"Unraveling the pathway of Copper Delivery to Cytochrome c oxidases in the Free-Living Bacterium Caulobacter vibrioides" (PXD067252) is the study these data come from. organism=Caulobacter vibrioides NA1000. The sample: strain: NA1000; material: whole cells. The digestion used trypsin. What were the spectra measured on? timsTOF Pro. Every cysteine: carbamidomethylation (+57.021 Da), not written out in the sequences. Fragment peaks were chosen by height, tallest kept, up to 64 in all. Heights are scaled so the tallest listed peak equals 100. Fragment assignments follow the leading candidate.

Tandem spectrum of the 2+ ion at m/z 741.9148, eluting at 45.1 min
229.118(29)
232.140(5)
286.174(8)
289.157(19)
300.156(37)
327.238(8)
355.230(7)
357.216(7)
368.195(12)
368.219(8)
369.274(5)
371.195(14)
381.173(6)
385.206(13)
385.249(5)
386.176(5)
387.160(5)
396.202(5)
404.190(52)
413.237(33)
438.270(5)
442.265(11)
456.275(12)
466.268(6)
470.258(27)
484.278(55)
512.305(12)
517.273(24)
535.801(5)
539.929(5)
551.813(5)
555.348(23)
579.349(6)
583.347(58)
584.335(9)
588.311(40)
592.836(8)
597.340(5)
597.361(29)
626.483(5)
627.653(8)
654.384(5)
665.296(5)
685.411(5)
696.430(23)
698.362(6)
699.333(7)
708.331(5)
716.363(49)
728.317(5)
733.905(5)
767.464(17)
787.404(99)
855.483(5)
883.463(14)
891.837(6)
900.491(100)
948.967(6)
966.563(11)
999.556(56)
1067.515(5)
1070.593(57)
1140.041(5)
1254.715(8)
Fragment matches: 232.140 is y2 | 404.190 is y4 | 517.273 is y5 | 588.311 is y6 | 716.363 is y7 | 787.404 is y8 | 900.491 is y9 | 999.556 is y10 | 1070.593 is y11 | 535.801 is y11++ | 1254.715 is y13 | 229.118 is b2 | 300.156 is b3 | 413.237 is b4 | 484.278 is b5 | 583.347 is b6 | 696.430 is b7 | 767.464 is b8 | 966.563 is b10 | 386.176 is y4-H2O | 387.160 is y4-NH3 | 699.333 is y7-NH3 | 883.463 is y9-NH3 | 466.268 is b5-H2O | 555.348 is a6 | 385.206 is int. EALA
Proposed peptides:
1. VEALAVLAQALN[Deamidated]GGR [98%]
Mods: deamidation on N12
Molecular formula: C64H111N19O21
Calculated mass: 1481.8202 Da
Error: -3.5 ppm
Bond coverage: 11 of 14
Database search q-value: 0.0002
Order not shown by the fragments: V1-E2, N12-G13, G14-R15